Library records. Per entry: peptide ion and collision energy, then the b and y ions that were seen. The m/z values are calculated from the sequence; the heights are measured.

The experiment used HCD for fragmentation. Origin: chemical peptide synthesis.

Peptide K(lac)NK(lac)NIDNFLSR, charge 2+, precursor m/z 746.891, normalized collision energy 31
175.119 = 37% (y1+)
262.151 = 51% (y2+)
315.166 = 91% (b2+)
375.235 = 38% (y3+)
486.243 = 4% (b7++)
515.282 = 45% (b3+)
522.303 = 24% (y4+)
589.812 = 7% (y9++)
616.320 = 2% (b9++)
629.325 = 22% (b4+)
636.346 = 50% (y5+)
646.833 = 1% (y10++)
742.409 = 11% (b5+)
751.373 = 97% (y6+)
857.436 = 1% (b6+)
864.457 = 43% (y7+)
971.479 = 2% (b7+)
978.500 = 100% (y8+)
1178.616 = 64% (y9+)
1231.632 = 1% (b9+)
1292.659 = 32% (y10+)
1318.664 = 1% (b10+)

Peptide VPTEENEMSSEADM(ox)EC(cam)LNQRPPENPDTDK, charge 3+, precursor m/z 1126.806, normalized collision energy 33
147.113 = 17% (y1+)
197.128 = 38% (b2+)
262.140 = 21% (y2+)
298.176 = 21% (b3+)
363.187 = 67% (y3+)
427.219 = 21% (b4+)
556.261 = 22% (b5+)
575.267 = 89% (y5+)
670.304 = 14% (b6+)
689.310 = 30% (y6+)
705.834 = 13% (y12++)
799.347 = 24% (b7+)
930.387 = 15% (b8+)
1012.458 = 100% (y9+)
1168.559 = 22% (y10+)
1410.661 = 16% (y12+)

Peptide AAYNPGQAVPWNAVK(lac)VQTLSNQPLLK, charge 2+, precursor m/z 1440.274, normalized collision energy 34
260.197 = 20% (y2+)
420.188 = 33% (b4+)
470.334 = 100% (y4+)
702.321 = 36% (b7+)
773.358 = 60% (b8+)
799.467 = 65% (y7+)
872.426 = 73% (b9+)
1013.599 = 35% (y9+)
1141.658 = 46% (y10+)
1240.726 = 49% (y11+)
1440.842 = 47% (y12+)

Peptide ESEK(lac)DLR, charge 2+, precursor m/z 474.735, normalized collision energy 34
175.119 = 100% (y1+)
217.082 = 80% (b2+)
288.203 = 36% (y2+)
346.124 = 6% (b3+)
403.230 = 6% (y3+)
774.352 = 8% (b6+)

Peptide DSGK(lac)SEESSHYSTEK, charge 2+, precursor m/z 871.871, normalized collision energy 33
147.113 = 24% (y1+)
203.066 = 15% (b2+)
276.155 = 18% (y2+)
377.203 = 17% (y3+)
460.204 = 28% (b4+)
464.235 = 39% (y4+)
627.298 = 43% (y5+)
642.273 = 17% (y11++)
764.357 = 25% (y6+)
770.842 = 17% (y13++)
851.389 = 28% (y7+)
938.421 = 38% (y8+)
1067.464 = 34% (y9+)
1196.507 = 37% (y10+)
1283.539 = 100% (y11+)

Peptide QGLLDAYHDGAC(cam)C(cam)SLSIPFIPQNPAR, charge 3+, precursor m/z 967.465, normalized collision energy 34
175.119 = 5% (y1+)
186.087 = 5% (b2+)
246.156 = 2% (y2+)
299.171 = 10% (b3+)
341.685 = 3% (y6++)
343.209 = 3% (y3+)
398.227 = 1% (y7++)
412.255 = 1% (b4+)
457.252 = 2% (y4+)
520.288 = 1% (y9++)
571.267 = 1% (b11++)
585.310 = 1% (y5+)
651.283 = 1% (b12++)
682.363 = 43% (y6+)
731.298 = 1% (b13++)
774.814 = 2% (b14++)
795.447 = 7% (y7+)
880.435 = 1% (y15++)
898.442 = 1% (b8+)
942.516 = 6% (y8+)
1013.469 = 1% (b9+)
1039.568 = 100% (y9+)
1053.475 = 2% (b19++)
1070.490 = 1% (b10+)
1070.507 = 1% (y19++)
1141.527 = 2% (b11+)
1152.652 = 4% (y10+)
1239.684 = 9% (y11+)
1301.558 = 1% (b12+)
1352.769 = 1% (y12+)
1748.737 = 1% (b16+)
1861.821 = 1% (b17+)

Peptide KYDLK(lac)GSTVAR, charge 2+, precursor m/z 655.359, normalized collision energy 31
175.119 = 35% (y1+)
246.156 = 10% (y2+)
292.166 = 17% (b2+)
345.224 = 3% (y3+)
395.725 = 3% (y7++)
407.193 = 24% (b3+)
446.272 = 15% (y4+)
452.267 = 1% (y8++)
520.277 = 13% (b4+)
533.304 = 12% (y5+)
590.326 = 100% (y6+)
720.393 = 14% (b5+)
777.414 = 3% (b6+)
790.442 = 60% (y7+)
864.446 = 4% (b7+)
903.526 = 48% (y8+)
965.494 = 2% (b8+)
1018.553 = 99% (y9+)
1064.562 = 3% (b9+)
1135.599 = 5% (b10+)
1181.616 = 75% (y10+)